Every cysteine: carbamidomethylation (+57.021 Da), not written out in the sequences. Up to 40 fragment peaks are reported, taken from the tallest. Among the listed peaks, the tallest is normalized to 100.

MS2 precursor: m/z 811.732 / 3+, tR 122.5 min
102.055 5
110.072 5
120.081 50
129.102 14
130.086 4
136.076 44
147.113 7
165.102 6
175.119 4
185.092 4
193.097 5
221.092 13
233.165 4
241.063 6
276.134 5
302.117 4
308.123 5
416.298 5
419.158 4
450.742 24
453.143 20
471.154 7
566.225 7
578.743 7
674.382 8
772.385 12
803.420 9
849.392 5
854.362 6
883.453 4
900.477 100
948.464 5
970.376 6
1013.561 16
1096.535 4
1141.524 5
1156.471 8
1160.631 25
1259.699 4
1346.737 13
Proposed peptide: YGSETSDFTVSVFIPEEELRK - secure, 99%
Chemical formula: C109H165N25O38
Theoretical neutral mass: 2432.1747 Da
Matched intensity: 76%
Backbone bonds with an ion: 11 of 20
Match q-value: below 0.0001
From protein: Myomesin-1 (Myom1, Q62234)
Location: 1634-1654
Ions assigned: 102.055 imm E; 120.081 imm F; 129.102 y1-H2O; 130.086 y1-NH3; 136.076 imm Y; 147.113 y1; 193.097 a2; 221.092 b2; 308.123 b3; 416.298 y3; 419.158 b4-H2O; 450.742 y7++; 674.382 y5; 803.420 y6; 883.453 y7-NH3; 900.477 y7; 970.376 b9-H2O; 1013.561 y8; 1156.471 b11-H2O; 1160.631 y9; 1259.699 y10; 1346.737 y11

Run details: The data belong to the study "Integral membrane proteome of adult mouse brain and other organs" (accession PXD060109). Sampled organism(s): Mus musculus. Experimental condition: genotype: wild type; material: skeletal muscle; extract: integral membrane fraction (carbonate-extracted); time: adult. The digest was prepared with trypsin.